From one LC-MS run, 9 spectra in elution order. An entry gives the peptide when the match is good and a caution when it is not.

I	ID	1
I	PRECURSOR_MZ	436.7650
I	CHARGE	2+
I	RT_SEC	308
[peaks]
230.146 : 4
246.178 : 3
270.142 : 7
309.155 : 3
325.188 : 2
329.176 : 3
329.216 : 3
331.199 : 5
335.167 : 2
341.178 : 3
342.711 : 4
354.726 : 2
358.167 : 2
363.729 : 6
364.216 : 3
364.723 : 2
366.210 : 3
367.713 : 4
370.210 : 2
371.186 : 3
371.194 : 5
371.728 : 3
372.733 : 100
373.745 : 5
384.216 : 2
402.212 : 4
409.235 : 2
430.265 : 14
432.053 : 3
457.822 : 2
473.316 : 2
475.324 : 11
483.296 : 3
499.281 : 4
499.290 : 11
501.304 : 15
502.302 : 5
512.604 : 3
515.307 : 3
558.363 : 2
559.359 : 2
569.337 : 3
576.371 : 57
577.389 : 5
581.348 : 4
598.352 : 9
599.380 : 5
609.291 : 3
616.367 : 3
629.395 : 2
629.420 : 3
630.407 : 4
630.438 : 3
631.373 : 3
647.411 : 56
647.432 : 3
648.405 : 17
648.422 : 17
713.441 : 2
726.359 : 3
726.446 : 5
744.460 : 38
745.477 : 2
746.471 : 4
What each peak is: 246.178 (y2+); 475.324 (y4+); 576.371 (y5+); 647.411 (y6+); 744.460 (y7+); 372.733 (y7++); 558.363 (y5-H2O+); 629.395 (y6-H2O+); 726.446 (y7-H2O+); 363.729 (y7-H2O++); 364.216 (y7-NH3++); 270.142 (internal-PAT); 329.216 (internal-TKV); 331.199 (internal-TTK); 371.194 (internal-PATT); 430.265 (internal-TTKV); 499.290 (internal-PATTK); 598.352 (internal-PATTKV)
Shortlist:
  GAPATTKVK	0.95

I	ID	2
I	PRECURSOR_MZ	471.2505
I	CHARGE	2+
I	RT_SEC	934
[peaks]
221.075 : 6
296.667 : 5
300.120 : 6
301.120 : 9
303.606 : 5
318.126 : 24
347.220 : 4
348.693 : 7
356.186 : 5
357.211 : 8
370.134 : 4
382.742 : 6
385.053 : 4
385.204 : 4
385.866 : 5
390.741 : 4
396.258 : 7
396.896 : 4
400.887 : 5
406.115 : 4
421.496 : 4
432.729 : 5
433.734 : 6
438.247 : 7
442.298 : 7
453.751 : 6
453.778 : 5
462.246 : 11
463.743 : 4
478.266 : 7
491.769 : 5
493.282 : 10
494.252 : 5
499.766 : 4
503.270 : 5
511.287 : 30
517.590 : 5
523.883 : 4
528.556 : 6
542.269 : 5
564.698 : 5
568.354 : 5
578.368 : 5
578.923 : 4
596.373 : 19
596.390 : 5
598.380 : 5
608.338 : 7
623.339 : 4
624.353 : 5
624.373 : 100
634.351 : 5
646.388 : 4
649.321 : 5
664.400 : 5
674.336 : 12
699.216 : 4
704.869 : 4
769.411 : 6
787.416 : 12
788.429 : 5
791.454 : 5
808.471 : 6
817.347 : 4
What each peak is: 221.075 (y2+); 318.126 (y3+); 674.336 (y6+); 787.416 (y7+); 396.258 (b4+); 511.287 (b5+); 624.373 (b6+); 808.471 (b8+); 300.120 (y3-H2O+); 769.411 (y7-H2O+); 385.204 (y7-H2O++); 433.734 (y8-H2O++); 493.282 (b5-H2O+); 494.252 (b5-NH3+); 596.373 (a6+); 462.246 (p-H2O++); 357.211 (internal-LKD); 664.400 (internal-PLKDIP)
Shortlist:
  GPLKDIPSD	0.98

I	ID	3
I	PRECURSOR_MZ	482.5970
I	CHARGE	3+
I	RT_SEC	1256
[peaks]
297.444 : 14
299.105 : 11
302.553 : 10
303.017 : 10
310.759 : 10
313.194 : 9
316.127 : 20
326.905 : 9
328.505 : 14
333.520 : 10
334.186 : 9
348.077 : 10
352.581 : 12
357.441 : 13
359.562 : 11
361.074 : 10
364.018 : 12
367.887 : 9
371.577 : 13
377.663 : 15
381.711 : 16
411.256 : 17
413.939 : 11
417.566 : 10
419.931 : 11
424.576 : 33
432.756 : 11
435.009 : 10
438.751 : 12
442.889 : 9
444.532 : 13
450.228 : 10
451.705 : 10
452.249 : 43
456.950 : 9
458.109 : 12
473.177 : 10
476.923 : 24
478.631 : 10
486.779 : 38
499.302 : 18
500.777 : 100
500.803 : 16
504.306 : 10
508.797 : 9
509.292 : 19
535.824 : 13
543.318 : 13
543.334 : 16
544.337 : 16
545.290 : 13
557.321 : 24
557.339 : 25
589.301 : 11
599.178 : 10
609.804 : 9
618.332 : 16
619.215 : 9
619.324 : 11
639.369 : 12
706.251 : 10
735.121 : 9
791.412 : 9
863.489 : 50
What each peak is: 618.332 (y9++); 504.306 (b4+); 334.186 (b5++); 863.489 (b7+); 500.777 (b8++); 557.321 (b9++); 316.127 (y2-NH3+); 609.804 (y9-NH3++); 476.923 (p-NH3+++)
Shortlist:
  PLHRYPVHLWQ	0.90

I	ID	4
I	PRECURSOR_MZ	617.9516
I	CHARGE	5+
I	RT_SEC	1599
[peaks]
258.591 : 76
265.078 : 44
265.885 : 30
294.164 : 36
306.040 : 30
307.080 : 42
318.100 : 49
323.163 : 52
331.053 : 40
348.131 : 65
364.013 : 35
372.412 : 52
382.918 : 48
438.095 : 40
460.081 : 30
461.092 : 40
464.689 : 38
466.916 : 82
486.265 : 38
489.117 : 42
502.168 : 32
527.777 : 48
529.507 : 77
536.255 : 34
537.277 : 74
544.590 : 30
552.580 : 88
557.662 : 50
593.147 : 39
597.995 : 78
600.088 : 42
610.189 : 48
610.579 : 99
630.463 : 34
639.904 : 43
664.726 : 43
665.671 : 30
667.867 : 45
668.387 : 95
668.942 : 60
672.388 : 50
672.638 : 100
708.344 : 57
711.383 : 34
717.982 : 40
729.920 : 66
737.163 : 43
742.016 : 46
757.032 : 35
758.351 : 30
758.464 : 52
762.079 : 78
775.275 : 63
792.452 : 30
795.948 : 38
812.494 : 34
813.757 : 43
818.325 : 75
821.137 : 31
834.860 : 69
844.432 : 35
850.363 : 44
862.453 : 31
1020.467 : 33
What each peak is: none
Shortlist: not identified

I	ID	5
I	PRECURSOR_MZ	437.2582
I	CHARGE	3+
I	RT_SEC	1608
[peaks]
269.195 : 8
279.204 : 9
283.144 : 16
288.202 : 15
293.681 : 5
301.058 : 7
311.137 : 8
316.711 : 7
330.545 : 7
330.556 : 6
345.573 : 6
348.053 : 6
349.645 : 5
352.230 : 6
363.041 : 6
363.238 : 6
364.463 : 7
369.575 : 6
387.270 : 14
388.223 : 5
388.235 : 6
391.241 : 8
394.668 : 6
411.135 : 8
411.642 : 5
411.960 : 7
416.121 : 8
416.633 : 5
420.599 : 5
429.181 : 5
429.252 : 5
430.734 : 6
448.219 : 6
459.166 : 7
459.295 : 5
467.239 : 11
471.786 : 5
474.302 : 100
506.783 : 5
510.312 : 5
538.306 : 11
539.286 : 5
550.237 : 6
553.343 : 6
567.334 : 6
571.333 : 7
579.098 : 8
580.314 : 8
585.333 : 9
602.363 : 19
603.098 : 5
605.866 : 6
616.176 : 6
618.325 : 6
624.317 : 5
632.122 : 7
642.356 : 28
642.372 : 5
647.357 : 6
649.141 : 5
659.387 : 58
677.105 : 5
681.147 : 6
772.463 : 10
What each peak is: 288.202 (y2+); 387.270 (y3+); 474.302 (y4+); 602.363 (y5+); 659.387 (y6+); 772.463 (y7+); 391.241 (b3+); 538.306 (b4+); 585.333 (y5-NH3+); 642.356 (y6-NH3+); 363.238 (a3+); 283.144 (internal-YF-CO); 311.137 (internal-YF)
Shortlist:
  VKYFLGQSVLR	0.99

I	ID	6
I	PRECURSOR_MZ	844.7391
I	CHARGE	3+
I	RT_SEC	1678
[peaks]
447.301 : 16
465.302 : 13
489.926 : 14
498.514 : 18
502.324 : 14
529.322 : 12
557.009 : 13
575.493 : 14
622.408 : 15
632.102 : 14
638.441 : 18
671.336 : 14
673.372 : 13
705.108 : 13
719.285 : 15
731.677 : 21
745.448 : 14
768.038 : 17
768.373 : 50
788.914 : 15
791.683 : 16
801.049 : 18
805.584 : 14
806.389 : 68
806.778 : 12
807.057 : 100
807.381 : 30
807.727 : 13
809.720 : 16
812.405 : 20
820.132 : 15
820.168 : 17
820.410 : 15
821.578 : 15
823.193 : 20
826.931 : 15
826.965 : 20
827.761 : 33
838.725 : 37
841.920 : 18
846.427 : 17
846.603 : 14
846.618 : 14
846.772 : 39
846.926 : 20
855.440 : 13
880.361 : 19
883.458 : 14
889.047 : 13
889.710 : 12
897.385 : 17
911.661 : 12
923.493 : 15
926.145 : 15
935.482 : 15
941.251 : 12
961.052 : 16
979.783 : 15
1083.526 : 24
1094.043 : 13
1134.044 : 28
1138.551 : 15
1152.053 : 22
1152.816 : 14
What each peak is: 719.285 (y6+); 838.725 (p-H2O+++)
Shortlist:
  HETETPRPKDFLSKFYMGHDP	0.60

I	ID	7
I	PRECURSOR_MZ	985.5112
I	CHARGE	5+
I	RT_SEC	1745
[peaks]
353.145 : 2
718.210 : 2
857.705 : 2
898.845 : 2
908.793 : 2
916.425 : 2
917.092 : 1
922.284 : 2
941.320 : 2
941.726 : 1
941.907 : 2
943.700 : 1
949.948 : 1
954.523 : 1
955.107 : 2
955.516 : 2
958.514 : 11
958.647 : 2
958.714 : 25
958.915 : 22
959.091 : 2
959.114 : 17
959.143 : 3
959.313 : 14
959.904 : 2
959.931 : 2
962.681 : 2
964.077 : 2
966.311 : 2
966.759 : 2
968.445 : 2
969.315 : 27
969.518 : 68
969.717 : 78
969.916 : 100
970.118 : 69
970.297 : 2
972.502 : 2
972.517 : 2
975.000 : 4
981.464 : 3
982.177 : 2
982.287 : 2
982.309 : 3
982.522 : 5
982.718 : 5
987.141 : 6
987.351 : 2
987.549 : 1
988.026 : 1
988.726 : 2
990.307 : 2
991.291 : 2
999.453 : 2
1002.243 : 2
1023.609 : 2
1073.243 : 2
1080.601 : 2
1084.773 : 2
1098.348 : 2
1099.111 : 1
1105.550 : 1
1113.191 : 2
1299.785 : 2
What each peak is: none
Shortlist: no peptide assigned

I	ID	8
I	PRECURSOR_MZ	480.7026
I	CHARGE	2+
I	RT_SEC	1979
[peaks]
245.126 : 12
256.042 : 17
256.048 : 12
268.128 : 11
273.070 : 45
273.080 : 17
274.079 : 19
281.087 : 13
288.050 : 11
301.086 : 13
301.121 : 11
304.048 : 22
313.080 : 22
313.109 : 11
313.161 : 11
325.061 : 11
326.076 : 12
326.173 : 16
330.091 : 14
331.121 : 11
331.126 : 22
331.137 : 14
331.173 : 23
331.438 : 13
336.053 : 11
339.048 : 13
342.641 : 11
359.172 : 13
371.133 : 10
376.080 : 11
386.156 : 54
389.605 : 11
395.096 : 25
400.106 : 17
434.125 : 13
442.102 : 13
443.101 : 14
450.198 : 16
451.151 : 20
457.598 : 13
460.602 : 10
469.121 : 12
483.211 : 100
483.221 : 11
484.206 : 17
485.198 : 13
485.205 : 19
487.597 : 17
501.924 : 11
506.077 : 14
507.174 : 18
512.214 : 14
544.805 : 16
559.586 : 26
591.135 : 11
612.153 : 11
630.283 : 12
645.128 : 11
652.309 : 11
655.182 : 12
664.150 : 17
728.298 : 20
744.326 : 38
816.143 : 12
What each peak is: none
Shortlist: no peptide assigned

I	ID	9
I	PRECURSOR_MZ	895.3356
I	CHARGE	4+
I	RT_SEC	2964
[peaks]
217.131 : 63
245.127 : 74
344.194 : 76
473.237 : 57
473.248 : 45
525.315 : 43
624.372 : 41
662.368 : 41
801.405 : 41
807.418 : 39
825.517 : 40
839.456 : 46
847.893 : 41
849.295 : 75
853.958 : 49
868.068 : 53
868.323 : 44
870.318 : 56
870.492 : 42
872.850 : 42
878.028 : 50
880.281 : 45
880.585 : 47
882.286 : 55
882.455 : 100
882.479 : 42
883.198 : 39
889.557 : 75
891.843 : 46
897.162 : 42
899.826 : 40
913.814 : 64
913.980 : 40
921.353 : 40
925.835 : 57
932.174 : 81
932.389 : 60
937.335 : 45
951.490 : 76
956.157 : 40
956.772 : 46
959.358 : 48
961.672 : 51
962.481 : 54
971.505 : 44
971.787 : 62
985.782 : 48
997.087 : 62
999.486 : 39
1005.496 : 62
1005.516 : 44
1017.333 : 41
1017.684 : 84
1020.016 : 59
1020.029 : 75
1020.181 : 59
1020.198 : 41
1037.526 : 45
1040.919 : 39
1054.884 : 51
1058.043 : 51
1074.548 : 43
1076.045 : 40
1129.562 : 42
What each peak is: none
Shortlist: unidentified

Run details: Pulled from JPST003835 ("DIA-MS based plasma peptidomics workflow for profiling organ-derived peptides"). Source species: Mus musculus. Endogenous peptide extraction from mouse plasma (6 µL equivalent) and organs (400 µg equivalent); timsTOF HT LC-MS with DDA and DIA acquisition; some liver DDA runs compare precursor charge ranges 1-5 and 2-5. Sample details: material: kidney; extract: endogenous peptide extract. There was no protease digestion in this experiment. Acquisition was done on timsTOF HT.